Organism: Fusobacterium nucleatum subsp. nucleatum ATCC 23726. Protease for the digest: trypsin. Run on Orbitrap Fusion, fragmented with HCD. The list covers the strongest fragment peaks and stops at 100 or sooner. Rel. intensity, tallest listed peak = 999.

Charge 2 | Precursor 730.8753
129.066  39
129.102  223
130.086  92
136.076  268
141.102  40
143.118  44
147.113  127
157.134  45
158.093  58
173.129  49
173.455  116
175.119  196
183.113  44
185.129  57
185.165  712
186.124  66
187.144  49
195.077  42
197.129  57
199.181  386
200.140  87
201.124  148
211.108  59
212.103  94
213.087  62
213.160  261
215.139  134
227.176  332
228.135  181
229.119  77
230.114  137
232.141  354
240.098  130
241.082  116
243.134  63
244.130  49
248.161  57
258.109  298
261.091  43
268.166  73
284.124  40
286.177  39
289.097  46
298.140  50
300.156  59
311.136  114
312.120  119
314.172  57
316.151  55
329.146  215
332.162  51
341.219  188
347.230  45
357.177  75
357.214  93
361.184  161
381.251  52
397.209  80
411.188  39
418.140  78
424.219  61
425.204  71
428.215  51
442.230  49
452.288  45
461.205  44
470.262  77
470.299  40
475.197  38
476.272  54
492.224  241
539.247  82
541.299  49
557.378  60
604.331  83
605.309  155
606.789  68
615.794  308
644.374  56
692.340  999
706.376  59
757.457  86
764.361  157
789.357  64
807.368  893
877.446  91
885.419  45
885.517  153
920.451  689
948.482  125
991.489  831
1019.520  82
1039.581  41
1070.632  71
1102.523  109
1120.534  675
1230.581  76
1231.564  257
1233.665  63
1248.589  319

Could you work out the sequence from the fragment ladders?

Neutral mass 1459.736 Da (precursor m/z 730.8753, 2+).

y series, C-terminal residue first, counted from water plus a proton (19.018):
y1 175.119: +156.101 = R
y2 232.141: +57.022 = G
y3 361.184: +129.043 = E
y4 492.224: +131.040 = M
y5 605.309: +113.085 = L/I
y6 692.340: +87.031 = S
y7 807.368: +115.028 = D
y8 920.451: +113.083 = L/I
y9 991.489: +71.038 = A
y10 1120.534: +129.045 = E
y11 1248.589: +128.055 = Q
Interval from the last y ion to the full peptide (MH+): 212.15 = perhaps L/I + V (order unknown)

Reading from the N-terminal end, the b series starts at a proton (1.007):
b2 213.160: +212.153 = perhaps L/I + V (order unknown)
b3 341.219: +128.059 = Q
b4 470.262: +129.043 = E
b5 541.299: +71.037 = A

Partial sequence: <gap 212.153>QEALDSLMEGR. L stands for leucine or isoleucine, which have the same mass.

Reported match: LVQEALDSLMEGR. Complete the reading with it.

The gap of 212.153 is LV, calculated 212.152.
Whole peptide: calculated 1459.734 Da, measured 1459.736.

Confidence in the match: secure
Fragment ions: 692.34 [y6]; 807.37 [y7]; 991.49 [y9]; 185.17 [a2]; 920.45 [y8]; 1120.53 [y10]; 232.14 [y2]; 1248.59 [y11]; 615.79 [y11-H2O^2]; 258.11 [internal QE]; 213.16 [b2]; 1231.56 [y11-NH3]; 492.22 [y4]; 329.15 [internal QEA]; 175.12 [y1]; 341.22 [b3]; 228.14 [internal VQ]; 361.18 [y3]; 605.31 [y5]; 201.12 [internal SL]; 230.11 [internal QE-CO]; 240.10 [internal QE-H2O]; 311.14 [internal QEA-H2O]; 1102.52 [y10-H2O]; 200.14 [internal VQ-CO]; 229.12 [internal LD]; 470.26 [b4]; 1230.58 [y11-H2O]; 357.18 [internal VQE]; 789.36 [y7-H2O]; 300.16 [internal ALD]; 158.09 [y1-NH3]; 314.17 [internal EAL]; 185.13 [internal AL]; 316.15 [internal LDS]; 332.16 [internal SLM]; 428.22 [internal VQEA]; 298.14 [internal LDS-H2O]; 173.13 [internal SL-CO]; 442.23 [internal QEAL]; 541.30 [b5]; 157.13 [internal AL-CO]; 183.11 [internal SL-H2O]; 461.21 [internal SLME]; 261.09 [internal ME]; 475.20 [y4-NH3]